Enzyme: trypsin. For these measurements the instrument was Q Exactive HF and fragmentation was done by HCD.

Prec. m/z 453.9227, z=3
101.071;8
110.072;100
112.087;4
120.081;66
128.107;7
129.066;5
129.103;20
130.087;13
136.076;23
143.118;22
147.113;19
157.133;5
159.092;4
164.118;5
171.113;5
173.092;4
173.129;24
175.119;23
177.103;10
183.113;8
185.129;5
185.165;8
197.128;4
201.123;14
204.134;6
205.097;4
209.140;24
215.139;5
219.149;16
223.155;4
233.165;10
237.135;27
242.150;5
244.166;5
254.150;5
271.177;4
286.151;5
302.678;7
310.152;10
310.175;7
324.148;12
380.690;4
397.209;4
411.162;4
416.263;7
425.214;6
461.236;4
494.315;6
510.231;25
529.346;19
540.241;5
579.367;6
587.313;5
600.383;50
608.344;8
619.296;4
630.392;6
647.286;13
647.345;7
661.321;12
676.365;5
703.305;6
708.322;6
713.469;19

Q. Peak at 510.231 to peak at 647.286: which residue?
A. The gap is 137.055, which matches histidine (H), residue mass 137.059.

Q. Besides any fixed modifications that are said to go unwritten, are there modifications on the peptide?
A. No.

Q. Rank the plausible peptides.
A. HVTGDHLALLQR
P(correct): 0.99
Not ruled out: nothing close

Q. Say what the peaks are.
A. 175.119 -> y1, 416.263 -> y3, 529.346 -> y4, 600.383 -> y5, 713.469 -> y6, 237.135 -> b2, 510.231 -> b5, 647.286 -> b6, 324.148 -> b6++, 380.690 -> b7++, 286.151 -> y2-NH3, 209.140 -> a2, 619.296 -> a6, 157.133 -> int(LA-CO), 173.129 -> int(VT-CO), 183.113 -> int(VT-H2O), 185.129 -> int(LA), 201.123 -> int(VT), 242.150 -> int(LQ), 411.162 -> int(TGDH), 101.071 -> Q immonium, 110.072 -> H immonium, 112.087 -> R-NH3 immonium

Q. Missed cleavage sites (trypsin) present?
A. Missed cleavages: none.

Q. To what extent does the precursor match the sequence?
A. A theoretical m/z of 453.9212 puts the error at +3.2 ppm.